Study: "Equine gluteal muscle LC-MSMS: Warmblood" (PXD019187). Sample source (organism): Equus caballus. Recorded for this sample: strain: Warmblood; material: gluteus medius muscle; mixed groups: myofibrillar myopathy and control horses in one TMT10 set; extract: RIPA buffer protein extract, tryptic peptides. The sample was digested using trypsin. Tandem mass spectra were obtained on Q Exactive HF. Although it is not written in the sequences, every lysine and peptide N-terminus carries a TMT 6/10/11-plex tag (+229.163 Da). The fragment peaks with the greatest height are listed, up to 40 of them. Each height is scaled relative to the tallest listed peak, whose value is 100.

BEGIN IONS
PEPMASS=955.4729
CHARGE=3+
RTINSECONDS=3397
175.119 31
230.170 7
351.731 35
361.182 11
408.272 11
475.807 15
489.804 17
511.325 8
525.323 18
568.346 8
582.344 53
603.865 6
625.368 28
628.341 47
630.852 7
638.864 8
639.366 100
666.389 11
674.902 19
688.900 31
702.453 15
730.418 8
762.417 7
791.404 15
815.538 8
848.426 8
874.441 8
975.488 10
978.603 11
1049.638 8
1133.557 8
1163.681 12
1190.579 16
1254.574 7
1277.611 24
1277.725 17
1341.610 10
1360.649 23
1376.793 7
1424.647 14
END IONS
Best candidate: KDLYANNVM(ox)SGGTTM(ox)YPGIADR (99%)
Chemical formula: C117[13C]8H200N30[15N]2O40S2; Theoretical neutral mass: 2863.4250 Da; Error: -9.8 ppm; Bond coverage: 13 of 21; From protein: Actin, alpha skeletal muscle (ACTA1, A0A090BWQ4); Taxon: Equus caballus; Observed mass: 2863.397 Da; Stretches of unproven order: K1-D2, G11-M15, P17-I19, A20-D21
What each peak is:
175.12 → y1
230.17 → cleaved tag
351.73 → b2 2+
361.18 → y3
408.27 → b3 2+
489.80 → b4 2+
525.32 → b5 2+
582.34 → b6 2+
628.34 → y6
630.85 → b7-NH3 2+
639.37 → b7 2+
688.90 → b8 2+
702.45 → b2
762.42 → b9 2+
791.40 → y7
815.54 → b3
874.44 → y8-CH4SO
975.49 → y9-CH4SO
978.60 → b4
1049.64 → b5
1133.56 → y11-CH4SO
1163.68 → b6
1190.58 → y12-CH4SO
1254.57 → y12
1277.61 → y13-CH4SO
1277.73 → b7
1341.61 → y13
1376.79 → b8
1424.65 → y14-CH4SO